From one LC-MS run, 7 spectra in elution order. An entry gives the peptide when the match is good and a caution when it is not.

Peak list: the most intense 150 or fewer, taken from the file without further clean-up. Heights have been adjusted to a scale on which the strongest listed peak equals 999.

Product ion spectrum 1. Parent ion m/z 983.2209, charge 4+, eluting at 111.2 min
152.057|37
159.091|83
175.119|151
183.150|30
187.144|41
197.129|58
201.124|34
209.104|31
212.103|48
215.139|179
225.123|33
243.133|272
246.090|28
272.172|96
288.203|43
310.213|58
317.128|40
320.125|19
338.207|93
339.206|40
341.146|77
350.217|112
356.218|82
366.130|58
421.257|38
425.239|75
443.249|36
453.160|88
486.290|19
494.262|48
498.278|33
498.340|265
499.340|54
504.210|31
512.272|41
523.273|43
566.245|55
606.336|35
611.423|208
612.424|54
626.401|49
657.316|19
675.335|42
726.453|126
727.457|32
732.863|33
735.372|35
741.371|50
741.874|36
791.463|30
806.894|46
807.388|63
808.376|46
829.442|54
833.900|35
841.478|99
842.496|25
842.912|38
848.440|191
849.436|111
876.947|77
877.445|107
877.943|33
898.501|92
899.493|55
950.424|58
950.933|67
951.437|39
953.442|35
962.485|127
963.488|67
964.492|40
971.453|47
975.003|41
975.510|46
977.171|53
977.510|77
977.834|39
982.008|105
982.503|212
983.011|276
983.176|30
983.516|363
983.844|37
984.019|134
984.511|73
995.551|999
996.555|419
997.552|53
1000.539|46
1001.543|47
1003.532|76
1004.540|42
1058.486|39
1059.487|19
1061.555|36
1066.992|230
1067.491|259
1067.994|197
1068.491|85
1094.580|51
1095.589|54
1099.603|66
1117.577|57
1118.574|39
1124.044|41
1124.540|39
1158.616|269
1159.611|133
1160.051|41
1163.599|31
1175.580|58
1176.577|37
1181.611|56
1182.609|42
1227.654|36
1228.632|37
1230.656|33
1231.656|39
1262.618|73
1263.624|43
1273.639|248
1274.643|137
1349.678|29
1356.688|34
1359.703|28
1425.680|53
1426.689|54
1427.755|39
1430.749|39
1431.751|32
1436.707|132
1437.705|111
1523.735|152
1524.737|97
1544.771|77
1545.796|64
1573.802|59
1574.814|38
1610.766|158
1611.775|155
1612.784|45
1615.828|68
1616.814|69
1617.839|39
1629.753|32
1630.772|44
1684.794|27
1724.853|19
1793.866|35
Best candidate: no confident match
Neutral mass: 3928.854 Da

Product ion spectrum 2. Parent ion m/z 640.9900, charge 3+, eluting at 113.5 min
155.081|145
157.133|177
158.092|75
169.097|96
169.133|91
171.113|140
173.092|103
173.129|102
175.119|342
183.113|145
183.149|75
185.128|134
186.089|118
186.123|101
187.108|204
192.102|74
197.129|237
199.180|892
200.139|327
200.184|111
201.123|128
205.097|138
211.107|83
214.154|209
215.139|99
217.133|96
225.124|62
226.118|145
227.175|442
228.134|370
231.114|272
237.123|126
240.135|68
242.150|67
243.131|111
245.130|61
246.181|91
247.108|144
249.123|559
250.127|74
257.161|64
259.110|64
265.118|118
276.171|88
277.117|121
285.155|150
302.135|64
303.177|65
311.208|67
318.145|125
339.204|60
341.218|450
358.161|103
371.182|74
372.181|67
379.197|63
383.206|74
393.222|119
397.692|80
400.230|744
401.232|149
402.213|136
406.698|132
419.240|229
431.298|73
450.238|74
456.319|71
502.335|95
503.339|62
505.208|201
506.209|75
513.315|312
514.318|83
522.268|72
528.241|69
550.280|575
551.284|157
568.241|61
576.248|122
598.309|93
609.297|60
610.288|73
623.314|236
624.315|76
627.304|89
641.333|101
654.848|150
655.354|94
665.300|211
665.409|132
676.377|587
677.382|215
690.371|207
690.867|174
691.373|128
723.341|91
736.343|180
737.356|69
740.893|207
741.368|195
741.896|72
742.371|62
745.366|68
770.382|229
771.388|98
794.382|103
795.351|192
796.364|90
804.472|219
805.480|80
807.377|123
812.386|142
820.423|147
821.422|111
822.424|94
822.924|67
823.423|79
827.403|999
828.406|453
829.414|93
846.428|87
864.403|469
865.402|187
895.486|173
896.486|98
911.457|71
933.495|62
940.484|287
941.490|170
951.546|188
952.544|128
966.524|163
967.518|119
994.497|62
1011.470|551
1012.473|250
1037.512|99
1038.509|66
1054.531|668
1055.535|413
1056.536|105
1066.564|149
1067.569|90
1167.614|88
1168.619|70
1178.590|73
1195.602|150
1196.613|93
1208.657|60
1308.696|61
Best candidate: not identified
Neutral mass: 1919.948 Da
Part of the spectrum fits: QVQDGVNAVFGAADMPFR (3+, m/z 641.31): y1+ 175.119, b2+ 228.134, y3+ 419.240, b5+ 528.241, y4+ 550.280, y6+ 736.343, y7+ 807.377, b8+ 812.386, y8+ 864.403, b9+ 911.457, y9+ 1011.470

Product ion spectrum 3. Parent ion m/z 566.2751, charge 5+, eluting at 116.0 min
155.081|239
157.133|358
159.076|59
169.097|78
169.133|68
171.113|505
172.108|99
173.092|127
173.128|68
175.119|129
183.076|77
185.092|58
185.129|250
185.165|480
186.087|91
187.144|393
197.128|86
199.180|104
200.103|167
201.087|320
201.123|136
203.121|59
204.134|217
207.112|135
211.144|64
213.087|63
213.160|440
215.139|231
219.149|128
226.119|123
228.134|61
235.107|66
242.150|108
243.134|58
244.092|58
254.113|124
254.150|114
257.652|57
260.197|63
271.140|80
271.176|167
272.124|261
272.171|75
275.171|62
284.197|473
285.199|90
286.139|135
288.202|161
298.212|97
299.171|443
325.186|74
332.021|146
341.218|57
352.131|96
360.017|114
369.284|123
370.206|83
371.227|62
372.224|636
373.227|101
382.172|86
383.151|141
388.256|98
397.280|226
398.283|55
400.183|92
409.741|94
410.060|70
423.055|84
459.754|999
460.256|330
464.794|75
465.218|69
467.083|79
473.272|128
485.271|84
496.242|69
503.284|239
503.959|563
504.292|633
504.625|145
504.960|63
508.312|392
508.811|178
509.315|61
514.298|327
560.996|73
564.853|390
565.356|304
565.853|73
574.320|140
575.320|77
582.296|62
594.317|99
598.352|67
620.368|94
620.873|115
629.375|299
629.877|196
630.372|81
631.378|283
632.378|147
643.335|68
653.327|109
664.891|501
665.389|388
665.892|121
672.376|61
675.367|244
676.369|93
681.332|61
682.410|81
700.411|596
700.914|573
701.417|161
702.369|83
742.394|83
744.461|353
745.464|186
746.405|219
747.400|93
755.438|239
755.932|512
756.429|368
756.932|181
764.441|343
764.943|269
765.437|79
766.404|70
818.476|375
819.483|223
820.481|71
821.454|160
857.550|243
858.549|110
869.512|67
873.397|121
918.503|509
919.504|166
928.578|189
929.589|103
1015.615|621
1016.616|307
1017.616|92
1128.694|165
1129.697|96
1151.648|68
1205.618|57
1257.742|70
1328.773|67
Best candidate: unassigned
Neutral mass: 2826.339 Da
Part of the spectrum fits: GIQAAEISAILKDQIK (3+, m/z 566.66): b2+ 171.113, y2+ 260.197, b3+ 299.171, b4+ 370.206, y3+ 388.256, y4+ 503.284, y5+ 631.378, y6+ 744.461, y7+ 857.550, y8+ 928.578, y9+ 1015.615, y10+ 1128.694, y11+ 1257.742, y12+ 1328.773

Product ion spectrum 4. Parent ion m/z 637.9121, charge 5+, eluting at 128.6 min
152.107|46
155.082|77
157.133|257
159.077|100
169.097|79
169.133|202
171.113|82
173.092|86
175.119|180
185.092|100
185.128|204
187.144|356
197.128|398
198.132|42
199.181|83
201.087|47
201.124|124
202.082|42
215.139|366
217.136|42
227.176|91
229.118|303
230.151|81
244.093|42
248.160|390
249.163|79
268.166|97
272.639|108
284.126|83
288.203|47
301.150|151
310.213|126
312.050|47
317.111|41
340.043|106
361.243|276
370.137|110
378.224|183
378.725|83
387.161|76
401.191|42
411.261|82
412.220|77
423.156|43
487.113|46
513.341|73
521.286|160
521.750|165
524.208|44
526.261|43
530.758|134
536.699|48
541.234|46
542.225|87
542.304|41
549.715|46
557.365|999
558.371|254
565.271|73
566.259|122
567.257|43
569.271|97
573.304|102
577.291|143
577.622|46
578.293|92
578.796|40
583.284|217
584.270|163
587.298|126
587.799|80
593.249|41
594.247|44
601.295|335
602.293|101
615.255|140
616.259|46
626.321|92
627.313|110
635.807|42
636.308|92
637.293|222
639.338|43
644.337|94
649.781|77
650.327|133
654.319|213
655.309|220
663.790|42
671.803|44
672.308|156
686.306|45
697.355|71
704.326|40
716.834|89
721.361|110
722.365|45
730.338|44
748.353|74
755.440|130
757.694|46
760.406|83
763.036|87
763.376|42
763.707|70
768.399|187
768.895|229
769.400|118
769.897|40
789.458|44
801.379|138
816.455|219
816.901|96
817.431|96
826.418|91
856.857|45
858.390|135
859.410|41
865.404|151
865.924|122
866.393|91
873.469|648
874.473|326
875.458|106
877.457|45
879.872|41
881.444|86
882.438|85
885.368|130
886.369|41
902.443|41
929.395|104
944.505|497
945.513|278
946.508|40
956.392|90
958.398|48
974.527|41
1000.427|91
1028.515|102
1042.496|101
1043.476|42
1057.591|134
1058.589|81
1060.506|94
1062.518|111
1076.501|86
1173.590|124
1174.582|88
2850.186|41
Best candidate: unassigned
Neutral mass: 3184.524 Da

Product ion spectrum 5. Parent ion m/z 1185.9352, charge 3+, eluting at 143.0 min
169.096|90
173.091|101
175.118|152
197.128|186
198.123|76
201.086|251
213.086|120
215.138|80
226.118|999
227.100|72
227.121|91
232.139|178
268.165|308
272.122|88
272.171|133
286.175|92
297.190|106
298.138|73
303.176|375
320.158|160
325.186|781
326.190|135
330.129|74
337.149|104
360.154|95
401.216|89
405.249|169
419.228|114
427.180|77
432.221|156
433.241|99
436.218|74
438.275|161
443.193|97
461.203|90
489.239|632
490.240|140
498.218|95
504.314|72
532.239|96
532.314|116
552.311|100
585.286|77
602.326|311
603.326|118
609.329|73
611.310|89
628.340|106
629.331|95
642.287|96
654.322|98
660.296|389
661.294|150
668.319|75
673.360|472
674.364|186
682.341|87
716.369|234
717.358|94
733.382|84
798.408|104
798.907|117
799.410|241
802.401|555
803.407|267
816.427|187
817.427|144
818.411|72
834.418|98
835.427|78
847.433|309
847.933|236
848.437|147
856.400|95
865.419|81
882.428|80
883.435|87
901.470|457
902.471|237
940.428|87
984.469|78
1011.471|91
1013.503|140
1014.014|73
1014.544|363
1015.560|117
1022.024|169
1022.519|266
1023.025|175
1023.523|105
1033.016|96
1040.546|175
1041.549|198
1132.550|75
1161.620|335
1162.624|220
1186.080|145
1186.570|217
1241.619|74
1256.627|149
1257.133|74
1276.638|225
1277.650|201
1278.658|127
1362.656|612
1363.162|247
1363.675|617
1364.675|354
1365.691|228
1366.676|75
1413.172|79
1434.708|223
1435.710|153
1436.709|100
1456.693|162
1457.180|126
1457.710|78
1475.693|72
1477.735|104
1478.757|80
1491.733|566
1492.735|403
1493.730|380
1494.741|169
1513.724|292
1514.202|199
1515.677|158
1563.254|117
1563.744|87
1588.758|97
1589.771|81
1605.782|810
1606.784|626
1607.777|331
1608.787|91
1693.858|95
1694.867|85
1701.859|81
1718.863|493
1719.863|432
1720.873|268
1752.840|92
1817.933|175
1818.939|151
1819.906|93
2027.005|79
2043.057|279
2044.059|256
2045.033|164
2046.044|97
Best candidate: unassigned
Neutral mass: 3554.784 Da

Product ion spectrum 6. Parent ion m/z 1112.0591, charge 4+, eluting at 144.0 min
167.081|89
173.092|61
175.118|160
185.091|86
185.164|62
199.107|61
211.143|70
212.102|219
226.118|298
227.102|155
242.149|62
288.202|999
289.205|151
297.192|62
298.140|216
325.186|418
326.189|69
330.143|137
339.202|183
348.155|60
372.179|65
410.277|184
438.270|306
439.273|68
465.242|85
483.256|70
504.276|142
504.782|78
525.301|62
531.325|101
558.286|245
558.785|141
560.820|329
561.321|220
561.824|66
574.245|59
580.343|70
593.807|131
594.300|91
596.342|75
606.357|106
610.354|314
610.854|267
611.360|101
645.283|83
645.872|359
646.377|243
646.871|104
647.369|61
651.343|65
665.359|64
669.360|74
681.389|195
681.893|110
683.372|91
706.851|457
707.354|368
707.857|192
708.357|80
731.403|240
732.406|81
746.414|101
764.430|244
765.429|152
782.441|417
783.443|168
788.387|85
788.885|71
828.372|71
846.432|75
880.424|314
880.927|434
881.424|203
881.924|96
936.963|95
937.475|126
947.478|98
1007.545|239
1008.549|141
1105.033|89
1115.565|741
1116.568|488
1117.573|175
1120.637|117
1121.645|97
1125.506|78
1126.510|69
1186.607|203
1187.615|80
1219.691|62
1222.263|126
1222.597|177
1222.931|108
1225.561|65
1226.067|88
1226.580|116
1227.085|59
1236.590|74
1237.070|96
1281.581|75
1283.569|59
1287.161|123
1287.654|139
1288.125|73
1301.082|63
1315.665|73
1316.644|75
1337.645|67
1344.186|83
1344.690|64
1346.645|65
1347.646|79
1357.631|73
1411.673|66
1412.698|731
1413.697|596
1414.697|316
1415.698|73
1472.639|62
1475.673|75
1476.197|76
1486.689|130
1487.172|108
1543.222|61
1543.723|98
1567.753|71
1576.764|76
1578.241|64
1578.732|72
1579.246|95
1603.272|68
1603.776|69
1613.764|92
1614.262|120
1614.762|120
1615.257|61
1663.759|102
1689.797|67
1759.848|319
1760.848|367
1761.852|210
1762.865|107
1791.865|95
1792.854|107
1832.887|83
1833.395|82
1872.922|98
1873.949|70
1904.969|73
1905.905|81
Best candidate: not identified
Neutral mass: 4444.207 Da

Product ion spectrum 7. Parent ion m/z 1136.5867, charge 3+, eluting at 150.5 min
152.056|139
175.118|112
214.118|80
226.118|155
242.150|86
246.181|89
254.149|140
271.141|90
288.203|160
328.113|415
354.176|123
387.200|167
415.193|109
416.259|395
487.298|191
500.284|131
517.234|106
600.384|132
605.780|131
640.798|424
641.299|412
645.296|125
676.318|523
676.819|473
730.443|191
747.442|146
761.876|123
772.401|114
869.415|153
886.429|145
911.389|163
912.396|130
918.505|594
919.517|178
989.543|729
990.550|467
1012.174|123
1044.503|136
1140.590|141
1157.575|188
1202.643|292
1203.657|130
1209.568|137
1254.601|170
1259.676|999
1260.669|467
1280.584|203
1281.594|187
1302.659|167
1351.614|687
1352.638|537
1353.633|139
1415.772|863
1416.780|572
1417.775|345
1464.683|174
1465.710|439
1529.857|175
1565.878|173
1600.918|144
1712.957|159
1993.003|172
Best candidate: unknown
Neutral mass: 3406.738 Da

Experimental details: The study covers Alteromonas macleodii and Ruegeria pomeroyi DSS-3. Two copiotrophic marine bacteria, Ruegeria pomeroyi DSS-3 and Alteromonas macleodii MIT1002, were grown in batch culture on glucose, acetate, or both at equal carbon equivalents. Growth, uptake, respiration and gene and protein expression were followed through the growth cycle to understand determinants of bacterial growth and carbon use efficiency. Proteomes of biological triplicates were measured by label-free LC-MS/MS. Conditions of this sample: strain: DSS-3; material: cells; medium: glucose + acetate. The proteins underwent trypsin digestion. Instrument = Orbitrap Fusion.